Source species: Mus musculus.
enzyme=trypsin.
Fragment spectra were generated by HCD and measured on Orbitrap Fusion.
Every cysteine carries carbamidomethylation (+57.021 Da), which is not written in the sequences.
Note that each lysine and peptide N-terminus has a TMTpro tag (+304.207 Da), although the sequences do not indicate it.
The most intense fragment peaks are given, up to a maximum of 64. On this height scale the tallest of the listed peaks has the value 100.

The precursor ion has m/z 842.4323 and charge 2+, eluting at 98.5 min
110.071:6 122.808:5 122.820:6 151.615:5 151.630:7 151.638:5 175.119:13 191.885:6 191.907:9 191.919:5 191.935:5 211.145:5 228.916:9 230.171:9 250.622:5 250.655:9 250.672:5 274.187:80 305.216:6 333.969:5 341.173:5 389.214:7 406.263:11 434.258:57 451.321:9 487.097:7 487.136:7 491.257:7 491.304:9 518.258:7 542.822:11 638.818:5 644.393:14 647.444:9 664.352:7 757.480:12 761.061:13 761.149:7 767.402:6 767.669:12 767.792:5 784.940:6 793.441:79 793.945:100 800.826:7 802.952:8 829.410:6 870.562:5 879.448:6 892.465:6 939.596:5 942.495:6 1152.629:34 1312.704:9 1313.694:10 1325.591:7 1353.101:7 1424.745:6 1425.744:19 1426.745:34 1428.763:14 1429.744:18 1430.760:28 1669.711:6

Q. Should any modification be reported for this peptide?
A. Yes, it carries phosphorylation on S6.

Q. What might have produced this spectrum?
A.
#1 EPLIIS(ph)EEDVR: 0.99

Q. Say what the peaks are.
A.
175.119,y1
211.145,internal PL
274.187,y2
305.216,intact tag
389.214,y3
406.263,a1
434.258,b1
518.258,y4
644.393,b3
757.480,b4
793.441,prec-H3PO4++
793.945,prec-H3PO4++ 13C
829.410,y7-H3PO4
870.562,b5
942.495,y8-H3PO4
1152.629,y10-H3PO4
1312.704,b9-H3PO4

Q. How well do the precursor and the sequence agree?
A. Compared with the calculated m/z (842.4299), the error amounts to +2.8 ppm.

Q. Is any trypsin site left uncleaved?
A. No site was missed.

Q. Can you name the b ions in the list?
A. b1, b3, b4 and b5.

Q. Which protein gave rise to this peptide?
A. Cadherin 18 (Cdh18, E9Q9Q6), residues 642 to 652.